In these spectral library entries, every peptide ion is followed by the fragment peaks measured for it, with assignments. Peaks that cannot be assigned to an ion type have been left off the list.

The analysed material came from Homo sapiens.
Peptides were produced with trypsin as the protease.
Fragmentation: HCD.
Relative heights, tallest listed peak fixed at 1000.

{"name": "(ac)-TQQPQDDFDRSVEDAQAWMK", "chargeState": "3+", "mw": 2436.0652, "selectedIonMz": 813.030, "data": [[101.071, 313, "immonium Q"], [104.053, 87, "immonium M"], [120.081, 304, "immonium F"], [129.102, 165, "y1-18"], [130.086, 126, "y1-17"], [144.066, 111, "b1"], [147.113, 247, "y1"], [159.092, 204, "immonium W"], [254.113, 695, "b2-18"], [272.123, 133, "b2"], [278.153, 192, "y2"], [341.146, 65, "int. PQD"], [382.172, 104, "b3-18"], [464.232, 129, "y3"], [535.271, 106, "y4"], [679.966, 133, "y17^3"], [680.304, 186, "y17^3 iso1"], [734.365, 143, "y6"], [849.385, 175, "y7"], [906.893, 81, "y15^2"], [907.398, 120, "y15^2 iso1"], [978.430, 136, "y8"], [1010.940, 66, "y17-17^2"], [1019.453, 1000, "y17^2"], [1074.976, 182, "y18-17^2"]]}
Est. probability: 0.99

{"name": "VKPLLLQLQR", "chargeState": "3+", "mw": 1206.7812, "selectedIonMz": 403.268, "data": [[175.120, 240, "y1"], [208.636, 32, "y3^2"], [211.145, 296, "b2-17"], [214.156, 27, "int. LQ-28"], [228.172, 92, "b2"], [242.150, 105, "int. LQ"], [286.151, 96, "y2-17"], [303.179, 249, "y2"], [320.694, 30, "y5-17^2"], [324.230, 325, "b6-17^2"], [339.240, 34, "int. KPL"], [416.263, 802, "y3"], [421.283, 25, "b4-17"], [437.313, 79, "int. PLLL"], [438.311, 75, "b4"], [452.327, 158, "int. KPLL"], [490.820, 72, "y8^2"], [526.310, 104, "y4-18"], [527.297, 462, "y4-17"], [534.367, 155, "b5-17"], [544.323, 1000, "y4"], [551.399, 184, "b5"], [554.864, 28, "y9^2"], [640.381, 42, "y5-17"], [657.405, 342, "y5"], [770.495, 208, "y6"], [883.576, 37, "y7"]]}
Est. probability: 0.99

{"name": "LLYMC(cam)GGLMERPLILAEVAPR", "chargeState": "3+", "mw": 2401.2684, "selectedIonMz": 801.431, "data": [[104.053, 48, "immonium M"], [133.043, 86, "immonium C(cam)"], [136.076, 1000, "immonium Y"], [175.119, 115, "y1"], [199.180, 642, "a2"], [227.175, 511, "b2"], [255.145, 94, "y2-17"], [267.115, 172, "int. YM-28"], [272.172, 59, "y2"], [295.111, 60, "int. YM"], [390.238, 189, "b3"], [442.277, 132, "y4"], [571.324, 54, "y5"], [617.887, 90, "y11^2"], [642.356, 79, "y6"], [747.926, 120, "y13^2"], [755.443, 84, "y7"], [804.467, 47, "y14^2"], [832.978, 125, "y15^2"], [861.489, 570, "y16^2"], [941.504, 854, "y17^2"], [1007.026, 566, "y18^2"], [1078.660, 121, "y10"], [1088.557, 754, "y19^2"], [1145.102, 64, "y20^2"]]}
Est. probability: 0.99